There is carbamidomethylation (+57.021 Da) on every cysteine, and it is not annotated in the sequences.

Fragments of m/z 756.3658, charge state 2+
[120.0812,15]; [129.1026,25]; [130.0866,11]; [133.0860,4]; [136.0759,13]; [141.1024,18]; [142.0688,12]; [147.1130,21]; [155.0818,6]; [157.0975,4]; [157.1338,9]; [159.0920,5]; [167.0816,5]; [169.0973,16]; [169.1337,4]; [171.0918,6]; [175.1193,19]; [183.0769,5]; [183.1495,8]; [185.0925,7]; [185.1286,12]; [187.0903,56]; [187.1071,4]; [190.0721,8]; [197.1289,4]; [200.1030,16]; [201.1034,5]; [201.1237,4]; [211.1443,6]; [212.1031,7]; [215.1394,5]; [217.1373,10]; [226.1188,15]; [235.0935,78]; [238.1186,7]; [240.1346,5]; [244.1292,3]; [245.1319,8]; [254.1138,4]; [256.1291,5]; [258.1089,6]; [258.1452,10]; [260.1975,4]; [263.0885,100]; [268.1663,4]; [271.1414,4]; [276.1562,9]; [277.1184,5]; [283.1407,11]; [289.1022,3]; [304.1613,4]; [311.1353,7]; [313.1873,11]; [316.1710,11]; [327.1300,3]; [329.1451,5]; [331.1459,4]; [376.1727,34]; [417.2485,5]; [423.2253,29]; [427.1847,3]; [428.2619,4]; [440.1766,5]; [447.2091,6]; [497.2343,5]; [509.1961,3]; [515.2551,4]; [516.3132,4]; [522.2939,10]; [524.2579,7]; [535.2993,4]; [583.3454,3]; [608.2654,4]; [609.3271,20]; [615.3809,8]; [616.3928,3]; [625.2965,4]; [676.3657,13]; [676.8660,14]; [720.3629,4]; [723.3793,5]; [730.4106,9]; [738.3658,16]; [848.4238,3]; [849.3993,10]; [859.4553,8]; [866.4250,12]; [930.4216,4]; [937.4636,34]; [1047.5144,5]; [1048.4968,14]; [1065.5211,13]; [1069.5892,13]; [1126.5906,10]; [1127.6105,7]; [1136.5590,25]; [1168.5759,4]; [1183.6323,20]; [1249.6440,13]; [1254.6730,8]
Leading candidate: MMLAQAQESVFEK
ID confidence: very high, 99%
Also possible: none
Modifications: none | Molecular formula: C65H106N16O21S2 | Theoretical neutral mass: 1510.7160 Da | Precursor error: +0.7 ppm | Intensity explained: 59% | Cleavages seen: 11 of 12 | Protein's organism: Homo sapiens | Measured neutral mass: 1510.717 Da
Peak assignments: 120.0812 is F immonium; 129.1026 is y1-H2O; 130.0866 is y1-NH3; 147.1130 is y1; 157.1338 is LA-CO internal; 169.0973 is SV-H2O internal; 185.1286 is LA internal; 187.1071 is SV internal; 200.1030 is AQ internal; 217.1373 is ML-CO internal; 235.0935 is a2; 245.1319 is ML internal; 258.1089 is QE internal; 258.1452 is y2-H2O; 263.0885 is b2; 271.1414 is AQA internal; 276.1562 is y2; 277.1184 is FE internal; 311.1353 is AQE-H2O internal; 313.1873 is LAQ internal; 316.1710 is MLA internal; 329.1451 is AQE internal; 376.1727 is b3; 423.2253 is y3; 447.2091 is b4; 522.2939 is y4; 524.2579 is y9-H2O 2+; 609.3271 is y5; 720.3629 is y6-H2O; 738.3658 is y6; 848.4238 is y7-H2O; 849.3993 is y7-NH3; 866.4250 is y7; 937.4636 is y8; 1047.5144 is y9-H2O; 1048.4968 is y9-NH3; 1065.5211 is y9; 1136.5590 is y10; 1249.6440 is y11

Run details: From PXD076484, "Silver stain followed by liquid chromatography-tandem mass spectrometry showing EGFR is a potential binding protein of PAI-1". The analysed material came from Homo sapiens. Experimental condition: strain: Panc-1; material: pancreatic ductal adenocarcinoma cells; treatment: pull-down with bait Flag-PAI-1; extract: anti-Flag immunoprecipitate. Digest: trypsin. Run on Q Exactive Plus, fragmented with HCD.